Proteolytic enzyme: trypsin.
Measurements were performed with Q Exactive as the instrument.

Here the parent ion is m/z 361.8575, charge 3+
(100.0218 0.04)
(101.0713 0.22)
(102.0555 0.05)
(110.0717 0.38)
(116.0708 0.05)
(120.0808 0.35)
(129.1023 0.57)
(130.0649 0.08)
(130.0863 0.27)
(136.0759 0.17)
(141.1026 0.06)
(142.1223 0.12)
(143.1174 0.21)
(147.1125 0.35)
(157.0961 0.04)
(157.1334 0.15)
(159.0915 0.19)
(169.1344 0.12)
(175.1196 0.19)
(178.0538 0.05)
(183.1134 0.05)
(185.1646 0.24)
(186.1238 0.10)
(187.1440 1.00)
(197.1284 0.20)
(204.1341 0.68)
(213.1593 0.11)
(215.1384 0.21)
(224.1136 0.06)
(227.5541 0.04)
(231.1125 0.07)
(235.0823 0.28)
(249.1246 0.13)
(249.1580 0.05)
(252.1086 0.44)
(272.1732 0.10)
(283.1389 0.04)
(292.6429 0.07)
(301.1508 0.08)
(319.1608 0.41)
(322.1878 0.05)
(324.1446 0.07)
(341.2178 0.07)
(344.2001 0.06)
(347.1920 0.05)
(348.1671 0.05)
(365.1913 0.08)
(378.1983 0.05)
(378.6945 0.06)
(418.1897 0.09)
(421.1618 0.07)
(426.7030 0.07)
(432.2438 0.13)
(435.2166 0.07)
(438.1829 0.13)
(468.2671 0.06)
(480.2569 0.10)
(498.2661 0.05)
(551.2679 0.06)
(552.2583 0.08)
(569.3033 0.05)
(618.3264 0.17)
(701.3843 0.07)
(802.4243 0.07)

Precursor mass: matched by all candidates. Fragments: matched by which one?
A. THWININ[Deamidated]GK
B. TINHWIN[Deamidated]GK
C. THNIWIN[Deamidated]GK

TINHWIN[Deamidated]GK, candidate B. In terms of matched b and y ions, the counts are 4 for A, 8 for B and 5 for C.

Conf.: almost certain, 99%
Peak annotations: 110.0717 [imm(H)] | 129.1023 [y1-H2O] | 130.0863 [y1-NH3] | 147.1125 [y1] | 159.0915 [imm(W)] | 186.1238 [y2-H2O] | 187.1440 [a2] | 197.1284 [b2-H2O] | 204.1341 [y2] | 215.1384 [b2] | 224.1136 [int NH-CO] | 252.1086 [int NH] | 301.1508 [y5-NH3²⁺] | 319.1608 [y3] | 324.1446 [int HW] | 365.1913 [int INH] | 378.1983 [y6²⁺] | 426.7030 [y7-NH3²⁺] | 432.2438 [y4] | 435.2166 [y7²⁺] | 551.2679 [int INHW] | 552.2583 [int HWIN[Deamidated]] | 618.3264 [y5]